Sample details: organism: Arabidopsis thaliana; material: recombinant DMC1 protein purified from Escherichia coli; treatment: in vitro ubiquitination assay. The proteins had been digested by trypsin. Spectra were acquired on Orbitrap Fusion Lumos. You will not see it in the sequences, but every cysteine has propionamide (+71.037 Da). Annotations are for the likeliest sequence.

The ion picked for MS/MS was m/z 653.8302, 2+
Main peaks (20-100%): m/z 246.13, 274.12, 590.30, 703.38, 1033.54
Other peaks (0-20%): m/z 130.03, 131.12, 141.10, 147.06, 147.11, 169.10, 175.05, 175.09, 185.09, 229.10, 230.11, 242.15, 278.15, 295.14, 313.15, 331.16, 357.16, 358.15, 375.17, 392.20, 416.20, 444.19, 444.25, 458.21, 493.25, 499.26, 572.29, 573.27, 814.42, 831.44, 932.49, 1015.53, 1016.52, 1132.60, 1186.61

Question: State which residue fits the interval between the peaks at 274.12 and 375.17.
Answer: Observed difference: 101.05. Matching residue: threonine (T). Residue mass: 101.05.

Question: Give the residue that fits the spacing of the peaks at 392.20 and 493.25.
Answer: The gap is 101.05, which matches threonine (T), residue mass 101.05.

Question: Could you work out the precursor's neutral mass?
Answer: With 1.00728 as the proton mass, (m/z − 1.00728) × 2 = 1305.646 Da.

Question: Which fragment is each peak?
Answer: y(1) (147.11), y(2) (278.15), y(3) (392.20), y(4) (493.25), y(5) (590.30), y(6) (703.38), y(7) (831.44), y(8) (932.49), y(9) (1033.54), y(10) (1132.60), b(2) (274.12), b(3) (375.17), b(7) (814.42), y(5)-H2O (572.29), y(5)-NH3 (573.27), y(9)-H2O (1015.53), y(9)-NH3 (1016.52), b(3)-H2O (357.16), b(4)-H2O (458.21), a(1) (147.06), a(2) (246.13), internal-TQ (230.11), internal-QL (242.15), internal-PTN-H2O (295.14), internal-PTN (313.15), internal-TTQ (331.16), internal-PTNM (444.19), internal-TTQL (444.25)

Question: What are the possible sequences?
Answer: CVTTQLPTNMK (99%)